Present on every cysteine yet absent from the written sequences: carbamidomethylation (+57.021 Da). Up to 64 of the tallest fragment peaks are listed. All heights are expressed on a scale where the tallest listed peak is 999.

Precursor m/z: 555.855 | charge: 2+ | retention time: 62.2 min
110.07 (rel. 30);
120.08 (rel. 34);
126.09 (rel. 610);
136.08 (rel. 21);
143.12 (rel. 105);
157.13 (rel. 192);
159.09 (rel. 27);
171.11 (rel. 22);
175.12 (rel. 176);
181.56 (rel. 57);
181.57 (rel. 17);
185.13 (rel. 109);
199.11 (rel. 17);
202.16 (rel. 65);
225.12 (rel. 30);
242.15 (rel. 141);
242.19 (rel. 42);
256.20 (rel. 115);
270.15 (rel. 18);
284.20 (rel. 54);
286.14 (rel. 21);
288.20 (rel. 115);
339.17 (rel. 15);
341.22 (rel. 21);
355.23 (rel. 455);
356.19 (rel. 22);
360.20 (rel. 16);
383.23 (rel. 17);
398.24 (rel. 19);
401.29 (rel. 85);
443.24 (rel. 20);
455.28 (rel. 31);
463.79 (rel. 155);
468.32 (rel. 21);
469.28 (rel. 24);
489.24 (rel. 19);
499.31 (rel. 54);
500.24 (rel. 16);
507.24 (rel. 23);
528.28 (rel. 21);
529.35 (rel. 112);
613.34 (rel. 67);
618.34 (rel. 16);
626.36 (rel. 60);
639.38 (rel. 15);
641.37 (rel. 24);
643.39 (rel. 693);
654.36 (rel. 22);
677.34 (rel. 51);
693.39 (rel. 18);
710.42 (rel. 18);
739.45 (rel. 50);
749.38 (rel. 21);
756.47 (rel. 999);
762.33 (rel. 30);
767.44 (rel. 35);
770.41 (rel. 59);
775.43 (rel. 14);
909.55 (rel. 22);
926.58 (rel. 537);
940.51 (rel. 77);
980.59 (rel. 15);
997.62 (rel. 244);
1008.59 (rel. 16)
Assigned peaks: y1 (175.12); y2 (288.20); y3 (401.29); y4 (529.35); y5 (643.39); y6 (756.47); y7 (926.58); y7 2+ (463.79); y8 (997.62); y8 2+ (499.31); b2 (185.13); b3 (355.23); b4 (468.32); b6 (710.42); y5-NH3 (626.36); y6-NH3 (739.45); y7-NH3 (909.55); y7-NH3 2+ (455.28); y8-NH3 (980.59); b6-NH3 (693.39); a2 (157.13); int AK(ac) (242.15); int K(ac)L-CO (256.20); int K(ac)L (284.20); int LNQ (356.19); int K(ac)LN (398.24); int AK(ac)LN (469.28); Imm-K(ac)-NH3 (126.09); Imm-K(ac) (143.12)
Likeliest peptide: LAK(ac)LNQLLR
Probability: 0.99
Mods: acetylation on K3
Theoretical neutral mass: 1109.6921 Da
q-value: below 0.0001
Measured neutral mass: 1109.695 Da
Order not shown by the fragments: none

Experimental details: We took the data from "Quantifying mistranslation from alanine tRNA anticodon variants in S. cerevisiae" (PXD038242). Sampled organism(s): Saccharomyces cerevisiae. Sample details: material: cells; medium: medium lacking leucine and uracil. Proteolysis: trypsin. Acquired on Orbitrap Eclipse with HCD.